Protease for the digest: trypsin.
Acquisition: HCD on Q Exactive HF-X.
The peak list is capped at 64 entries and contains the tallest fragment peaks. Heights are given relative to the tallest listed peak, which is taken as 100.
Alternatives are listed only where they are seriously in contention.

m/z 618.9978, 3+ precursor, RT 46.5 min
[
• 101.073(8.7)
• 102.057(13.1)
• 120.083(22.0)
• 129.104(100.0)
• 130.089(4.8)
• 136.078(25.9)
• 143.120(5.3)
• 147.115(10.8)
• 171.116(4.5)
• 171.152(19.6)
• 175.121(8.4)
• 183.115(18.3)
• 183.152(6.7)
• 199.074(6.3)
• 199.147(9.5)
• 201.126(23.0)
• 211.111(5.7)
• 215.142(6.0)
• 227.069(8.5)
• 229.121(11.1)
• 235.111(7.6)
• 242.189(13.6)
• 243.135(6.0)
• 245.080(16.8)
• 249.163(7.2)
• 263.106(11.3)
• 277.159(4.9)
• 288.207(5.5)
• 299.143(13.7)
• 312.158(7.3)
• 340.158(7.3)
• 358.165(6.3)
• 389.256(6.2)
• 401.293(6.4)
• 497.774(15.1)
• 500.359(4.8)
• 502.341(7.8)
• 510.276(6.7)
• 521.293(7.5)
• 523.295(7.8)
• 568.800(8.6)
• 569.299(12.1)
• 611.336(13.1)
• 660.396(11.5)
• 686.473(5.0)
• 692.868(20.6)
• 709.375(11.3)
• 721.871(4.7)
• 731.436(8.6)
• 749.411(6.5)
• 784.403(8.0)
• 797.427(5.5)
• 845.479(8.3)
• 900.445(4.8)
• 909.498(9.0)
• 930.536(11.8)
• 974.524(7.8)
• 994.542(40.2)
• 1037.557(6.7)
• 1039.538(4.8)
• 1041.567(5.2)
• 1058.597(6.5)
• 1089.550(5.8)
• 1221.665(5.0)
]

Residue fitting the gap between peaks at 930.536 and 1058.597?
Gap: 128.061 | Match: glutamine (Q) | Residue mass: 128.059

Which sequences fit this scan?
  EDIIYYQDEAILNKK (almost certain, 99%)

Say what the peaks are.
147.115 (y1), 389.256 (y3), 502.341 (y4), 930.536 (y8), 1058.597 (y9), 1221.665 (y10), 611.336 (y10²⁺), 692.868 (y11²⁺), 749.411 (y12²⁺), 245.080 (b2), 358.165 (b3), 129.104 (y1-H2O), 130.089 (y1-NH3), 1041.567 (y9-NH3), 521.293 (y9-NH3²⁺), 227.069 (b2-H2O), 340.158 (b3-H2O), 102.057 (a1), 101.073 (Q immonium), 136.078 (Y immonium)
Probable second peptide in the scan: FDENAC[+57.0215]VIIR/2 at m/z 618.81, with 175.121 (y1), 263.106 (b2), 288.207 (y2), 401.293 (y3), 500.359 (y4), 660.396 (y5), 731.436 (y6), 845.479 (y7), 974.524 (y8), 1089.550 (y9)